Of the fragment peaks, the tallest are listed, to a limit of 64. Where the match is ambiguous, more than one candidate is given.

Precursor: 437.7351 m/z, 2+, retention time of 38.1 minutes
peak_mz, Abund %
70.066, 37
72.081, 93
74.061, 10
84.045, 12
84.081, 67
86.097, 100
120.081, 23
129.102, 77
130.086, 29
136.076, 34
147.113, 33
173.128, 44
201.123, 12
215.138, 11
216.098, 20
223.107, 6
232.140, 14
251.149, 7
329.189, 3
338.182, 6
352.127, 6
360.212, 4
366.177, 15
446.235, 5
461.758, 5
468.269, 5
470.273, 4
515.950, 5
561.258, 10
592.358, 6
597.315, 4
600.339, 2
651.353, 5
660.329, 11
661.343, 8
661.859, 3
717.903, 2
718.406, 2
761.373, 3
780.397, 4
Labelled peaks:
232.140,y2 +GR
446.235,y4 +VD
561.258,y5 +D
660.329,y6 +V
761.373,y7 +T
215.138,b2 +LT
72.081,immonium V
74.061,immonium T
86.097,immonium L/I
Candidates, best first:
* LTVDVDGR [0.99]
Modifications: none
Molecular formula: C36H63N11O14
Monoisotopic mass: 873.4556 Da
Explained intensity: 35%
Measured neutral mass: 873.456 Da
Order taken from the database: V5-D6, G7-R8

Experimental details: Derived from Mus musculus. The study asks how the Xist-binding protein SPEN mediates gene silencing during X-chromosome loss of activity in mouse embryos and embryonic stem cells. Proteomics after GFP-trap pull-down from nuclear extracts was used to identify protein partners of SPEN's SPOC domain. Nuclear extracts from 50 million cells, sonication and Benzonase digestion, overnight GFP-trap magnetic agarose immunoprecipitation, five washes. Sample conditions: material: nuclear extract; extract: GFP-trap immunoprecipitate. Peptides were produced with trypsin as the protease. Mass spectrometer Q Exactive HF-X, fragmentation HCD.